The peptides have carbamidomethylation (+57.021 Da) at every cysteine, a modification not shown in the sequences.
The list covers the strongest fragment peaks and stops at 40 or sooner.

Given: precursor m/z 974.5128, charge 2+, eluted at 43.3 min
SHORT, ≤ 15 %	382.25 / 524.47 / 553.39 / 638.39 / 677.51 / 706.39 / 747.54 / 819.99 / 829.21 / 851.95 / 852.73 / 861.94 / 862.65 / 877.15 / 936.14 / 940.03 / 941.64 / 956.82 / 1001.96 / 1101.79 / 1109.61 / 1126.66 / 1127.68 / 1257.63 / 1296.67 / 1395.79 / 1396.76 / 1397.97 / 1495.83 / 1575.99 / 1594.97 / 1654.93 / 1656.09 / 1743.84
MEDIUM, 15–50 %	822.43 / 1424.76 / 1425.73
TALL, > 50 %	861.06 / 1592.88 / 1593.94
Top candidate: VQKPAPAFTADAVVGSDFK (99%)
Mods: none | Theoretical neutral mass: 1947.0102 Da | Intensity explained: 52% | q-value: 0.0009 | Protein's organism: Acanthamoeba castellanii | Observed mass: 1947.011 Da | Residues the ladder does not order: V1-Q2, P6-F8, T9-D11, A12-V13, G15-D17, F18-K19
Marked peaks: b5 = 524.47, y5 = 553.39, y8 or b8-NH3 = 822.43, y17-H2O(2+) = 851.95, y17(2+) = 861.06, y11 = 1109.61, b11 = 1126.66, b13 = 1296.67, b14 = 1395.79, b14 iso1 = 1396.76, y14 = 1424.76, y14 iso1 = 1425.73, y15 = 1495.83, y16-NH3 = 1575.99, y16 = 1592.88, b17 = 1654.93

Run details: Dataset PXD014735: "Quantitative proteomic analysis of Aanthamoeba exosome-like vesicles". The material is from Acanthamoeba castellanii. Digestion: trypsin. Spectra from LTQ Orbitrap, fragmentation method CID. The fragment scans are low resolution (about ±0.5 m/z).